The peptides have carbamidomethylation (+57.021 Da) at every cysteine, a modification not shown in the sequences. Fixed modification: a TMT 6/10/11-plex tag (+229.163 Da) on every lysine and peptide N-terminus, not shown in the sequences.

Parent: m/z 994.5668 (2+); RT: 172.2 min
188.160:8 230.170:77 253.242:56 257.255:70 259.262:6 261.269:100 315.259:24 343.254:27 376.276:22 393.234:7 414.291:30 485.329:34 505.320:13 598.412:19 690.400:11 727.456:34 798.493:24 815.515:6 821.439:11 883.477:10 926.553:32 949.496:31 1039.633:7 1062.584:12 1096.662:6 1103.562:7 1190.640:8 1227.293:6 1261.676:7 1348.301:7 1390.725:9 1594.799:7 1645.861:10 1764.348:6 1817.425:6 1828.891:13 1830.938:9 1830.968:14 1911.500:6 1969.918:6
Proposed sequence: IAALEAQIGAMGQEK, probability 99%
Modifications: only the fixed ones | Molecular formula: C81[13C]8H152N20[15N]2O26S | Calculated mass: 1987.1178 Da | Error: +0.6 ppm | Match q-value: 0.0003 | Protein: IF rod domain-containing protein (MGAL_10B045472, A0A8B6FYZ0) | Protein positions: 382-396 | Organism: Mytilus galloprovincialis | Stretches of unproven order: G12-Q13
Fragment assignments:
230.170,intact tag
315.259,a1
343.254,b1
376.276,y1
414.291,b2
485.329,b3
505.320,y2
598.412,b4
690.400,y4
727.456,b5
798.493,b6
821.439,y5
926.553,b7
949.496,y7
1039.633,b8
1062.584,y8
1096.662,b9
1190.640,y9
1261.676,y10
1390.725,y11

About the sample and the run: Sampled organism(s): Mytilus galloprovincialis. Conditions of this sample: run type: fraction series; material: gills; mixed conditions: control, solvent control (acetone) and TDCPP 10 µg/L at 7 and 28 days; extract: high pH reversed-phase peptide fraction; fraction: fraction 5. Digestion of the proteins employed trypsin. Spectra from LTQ Orbitrap Elite.